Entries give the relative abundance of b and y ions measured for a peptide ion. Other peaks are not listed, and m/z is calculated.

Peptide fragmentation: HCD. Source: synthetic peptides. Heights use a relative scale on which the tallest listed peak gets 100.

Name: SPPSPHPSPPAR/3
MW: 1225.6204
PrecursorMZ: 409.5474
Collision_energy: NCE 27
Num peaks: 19
175.119 3 y1
185.092 31 b2
220.634 7 y4^2
282.145 3 b3
302.148 2 b6^2
312.677 17 y6^2
343.209 2 y3
350.674 3 b7^2
381.206 21 y7^2
429.733 41 y8^2
440.262 21 y4
473.249 11 y9^2
521.775 100 y10^2
527.294 7 y5
570.301 6 y11^2
603.289 4 b6
624.346 85 y6
761.405 5 y7
858.458 5 y8

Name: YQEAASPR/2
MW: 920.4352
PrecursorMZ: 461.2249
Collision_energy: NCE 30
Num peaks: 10
175.119 6 y1
272.172 8 y2
292.129 23 b2
359.204 12 y3
379.693 3 y7^2
421.172 2 b3
430.241 16 y4
501.278 34 y5
630.321 100 y6
758.379 9 y7

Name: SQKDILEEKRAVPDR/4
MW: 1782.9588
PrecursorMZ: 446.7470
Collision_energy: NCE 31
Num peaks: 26
175.119 29 y1
194.103 5 y3^2
216.098 11 b2
230.114 2 b4^2
281.172 1 y7^3
290.146 2 y2
324.186 4 y8^3
344.193 2 b3
357.206 7 y6^2
367.200 2 y9^3
387.199 18 y3
404.895 9 y10^3
421.254 29 y7^2
442.589 4 y11^3
459.220 20 b4
480.932 4 y12^3
485.775 34 y8^2
523.630 25 y13^3
550.296 100 y9^2
557.304 4 y5
572.304 23 b5
606.838 32 y10^2
663.380 7 y11^2
685.388 3 b6
713.405 2 y6
720.894 13 y12^2